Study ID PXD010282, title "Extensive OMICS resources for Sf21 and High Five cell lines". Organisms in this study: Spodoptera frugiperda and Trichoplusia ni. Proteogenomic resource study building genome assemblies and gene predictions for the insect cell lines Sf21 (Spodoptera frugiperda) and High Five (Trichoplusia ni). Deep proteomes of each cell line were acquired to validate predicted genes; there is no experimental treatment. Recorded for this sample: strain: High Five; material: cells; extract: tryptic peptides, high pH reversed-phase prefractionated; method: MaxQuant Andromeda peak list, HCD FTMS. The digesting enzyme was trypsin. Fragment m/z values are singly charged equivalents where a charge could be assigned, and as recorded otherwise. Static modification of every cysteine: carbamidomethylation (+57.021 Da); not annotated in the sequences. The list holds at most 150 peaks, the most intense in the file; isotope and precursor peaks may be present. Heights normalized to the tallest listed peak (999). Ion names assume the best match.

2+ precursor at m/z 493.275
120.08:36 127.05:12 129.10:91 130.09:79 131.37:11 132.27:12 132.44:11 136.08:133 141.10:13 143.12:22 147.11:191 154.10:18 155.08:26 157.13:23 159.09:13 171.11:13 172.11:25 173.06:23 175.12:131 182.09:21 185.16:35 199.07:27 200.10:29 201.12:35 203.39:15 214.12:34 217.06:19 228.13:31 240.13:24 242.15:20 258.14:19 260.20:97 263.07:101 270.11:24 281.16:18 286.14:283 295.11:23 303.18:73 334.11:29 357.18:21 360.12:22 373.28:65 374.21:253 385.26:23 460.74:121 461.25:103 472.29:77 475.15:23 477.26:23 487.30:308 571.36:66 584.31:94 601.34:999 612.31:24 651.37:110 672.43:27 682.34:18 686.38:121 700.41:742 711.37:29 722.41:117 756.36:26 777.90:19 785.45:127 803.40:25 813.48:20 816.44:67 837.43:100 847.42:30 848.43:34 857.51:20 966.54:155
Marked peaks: 172.11 is internal-AQ-CO, 173.06 is b2, 175.12 is y1, 200.10 is internal-AQ, 214.12 is internal-VN, 228.13 is internal-NI, 258.14 is a3, 286.14 is b3, 303.18 is y2, 374.21 is y3, 487.30 is y4, 584.31 is y5-NH3, 601.34 is y5, 700.41 is y6
Possible sequences: {"GDIVNIAQR": "99%"}
PTMs: none
Elemental formula: C41H72N14O14
From protein: Uncharacterized protein LOC113501898 isoform X1 (LOC113501898, A0A7E5WFT5)
Taxon: Trichoplusia ni
Neutral mass: 984.535 Da